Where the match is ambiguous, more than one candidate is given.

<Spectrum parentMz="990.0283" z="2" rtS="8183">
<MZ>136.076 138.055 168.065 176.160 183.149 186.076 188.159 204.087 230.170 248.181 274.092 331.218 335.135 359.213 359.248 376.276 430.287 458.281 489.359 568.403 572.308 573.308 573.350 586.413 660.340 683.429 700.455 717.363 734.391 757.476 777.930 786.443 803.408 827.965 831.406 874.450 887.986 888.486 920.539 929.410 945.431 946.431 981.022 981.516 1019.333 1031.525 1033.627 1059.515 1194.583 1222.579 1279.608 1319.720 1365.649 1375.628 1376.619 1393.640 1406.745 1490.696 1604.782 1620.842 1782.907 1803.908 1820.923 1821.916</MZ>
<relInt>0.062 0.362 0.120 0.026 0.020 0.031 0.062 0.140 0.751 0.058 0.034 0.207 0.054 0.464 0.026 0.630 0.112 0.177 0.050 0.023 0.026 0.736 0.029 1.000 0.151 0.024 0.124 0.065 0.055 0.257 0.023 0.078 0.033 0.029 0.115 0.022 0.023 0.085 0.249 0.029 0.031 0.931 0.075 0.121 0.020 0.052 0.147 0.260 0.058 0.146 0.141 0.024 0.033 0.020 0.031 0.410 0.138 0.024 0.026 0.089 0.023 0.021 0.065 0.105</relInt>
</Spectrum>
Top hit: (tmt)-EVDSGNDIYGNPIK(tmt) - secure, 99%
Modifications: a TMT 6/10/11-plex tag on the N-terminus and a TMT 6/10/11-plex tag on K14
Elemental formula: C81[13C]8H141N19[15N]2O29
Share of listed intensity explained: 84%
Bond coverage: 13 of 13
Source protein: Metalloproteinase inhibitor 2 (TIMP2, P16035)
Location: 54-67
Neutral mass: 1978.042 Da
Order not shown by the fragments: none
Peak labels:
immonium Y 136.076
cleaved tag 230.170
a1 331.218
internal YGN 335.135
b1 359.213
y1-17 359.248
y1 376.276
a2 430.287
b2 458.281
y2 489.359
y3-18 568.403
b3 573.308
y3 586.413
b4 660.340
y4-17 683.429
y4 700.455
b5 717.363
y5 757.476
a6 803.408
b6 831.406
y6 920.539
b7-17 929.410
b7 946.431
parent-18(2+) 981.022
parent-17(2+) 981.516
a8 1031.525
y7 1033.627
b8 1059.515
a9 1194.583
b9 1222.579
b10 1279.608
y10 1319.720
a11 1365.649
b11-18 1375.628
b11-17 1376.619
b11 1393.640
y11 1406.745
b12 1490.696
y13 1620.842

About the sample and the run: Source organism: Homo sapiens. Protein cleavage by trypsin. The instrument was Q Exactive, and the fragmentation method was HCD.